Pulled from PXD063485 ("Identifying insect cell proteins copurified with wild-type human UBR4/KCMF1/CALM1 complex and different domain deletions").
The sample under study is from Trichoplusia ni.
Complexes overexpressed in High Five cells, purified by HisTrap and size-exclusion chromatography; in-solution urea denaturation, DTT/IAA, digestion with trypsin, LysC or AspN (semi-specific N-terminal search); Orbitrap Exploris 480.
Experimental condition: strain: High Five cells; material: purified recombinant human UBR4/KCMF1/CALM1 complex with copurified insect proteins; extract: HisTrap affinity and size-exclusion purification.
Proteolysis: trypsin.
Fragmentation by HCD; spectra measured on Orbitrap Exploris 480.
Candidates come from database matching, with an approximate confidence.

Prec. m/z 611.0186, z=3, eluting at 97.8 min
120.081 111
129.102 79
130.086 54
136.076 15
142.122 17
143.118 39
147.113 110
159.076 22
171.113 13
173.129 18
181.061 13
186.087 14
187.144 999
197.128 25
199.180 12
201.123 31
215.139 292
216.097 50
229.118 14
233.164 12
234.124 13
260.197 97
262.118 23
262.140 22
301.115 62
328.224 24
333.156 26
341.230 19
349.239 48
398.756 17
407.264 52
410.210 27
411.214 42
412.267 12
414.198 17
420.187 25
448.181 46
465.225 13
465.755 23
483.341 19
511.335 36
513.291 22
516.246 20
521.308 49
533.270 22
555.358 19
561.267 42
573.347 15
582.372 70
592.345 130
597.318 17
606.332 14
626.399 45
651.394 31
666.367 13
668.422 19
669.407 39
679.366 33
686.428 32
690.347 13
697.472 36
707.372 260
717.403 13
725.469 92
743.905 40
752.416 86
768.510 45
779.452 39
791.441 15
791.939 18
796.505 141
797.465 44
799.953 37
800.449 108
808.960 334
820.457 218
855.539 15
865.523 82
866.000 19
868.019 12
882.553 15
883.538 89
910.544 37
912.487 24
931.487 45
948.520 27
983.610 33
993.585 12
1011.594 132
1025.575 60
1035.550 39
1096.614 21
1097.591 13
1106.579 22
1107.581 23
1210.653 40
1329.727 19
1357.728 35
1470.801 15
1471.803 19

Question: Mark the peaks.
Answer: 187.144 is a2, 808.960 is y15++, 215.139 is b2, 707.372 is y6, 820.457 is y7, 796.505 is b8, 1011.594 is b10, 592.345 is y5, 120.081 is imm(F), 147.113 is y1, 800.449 is y15-NH3++, 260.197 is y2, 725.469 is b7, 883.538 is b9, 752.416 is y14++, 865.523 is b9-H2O, 129.102 is y1-H2O, 301.115 is internal DAN, 130.086 is y1-NH3, 407.264 is y3, 216.097 is internal SQ, 521.308 is y4, 448.181 is internal DANF, 931.487 is y8-NH3, 768.510 is a8, 626.399 is b6, 743.905 is y14-NH3++, 143.118 is internal AV-CO, 1035.550 is y9, 799.953 is y15-H2O++, 697.472 is a7, 201.123 is internal LD-CO, 948.520 is y8, 333.156 is internal ANF, 197.128 is b2-H2O, 328.224 is b3, 465.755 is y8-H2O++, 262.118 is internal NF, 1107.581 is y10 isotope, 159.076 is internal AS, 1106.579 is y10, 555.358 is b5, 341.230 is internal LAR, 398.756 is b8++, 414.198 is internal LDAN, 855.539 is a9, 229.118 is internal LD, 186.087 is internal AN, 690.347 is y6-NH3, 171.113 is internal AV, 234.124 is internal NF-CO, 412.267 is internal LARA, 993.585 is b10-H2O

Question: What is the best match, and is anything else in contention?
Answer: TLLARAVASQLDANFLK
Certainty: 0.99
Close rivals: none close

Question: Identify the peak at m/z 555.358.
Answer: Peak at m/z 555.358, assigned b5: the first 5 residues (TLLAR), charge 1+.

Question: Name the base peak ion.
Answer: The peak at m/z 187.144 is a2: the first 2 residues (TL), charge 1+, minus CO.

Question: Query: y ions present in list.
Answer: y1, y2, y3, y4, y5, y6, y7, y8, y9, y10, y14 and y15.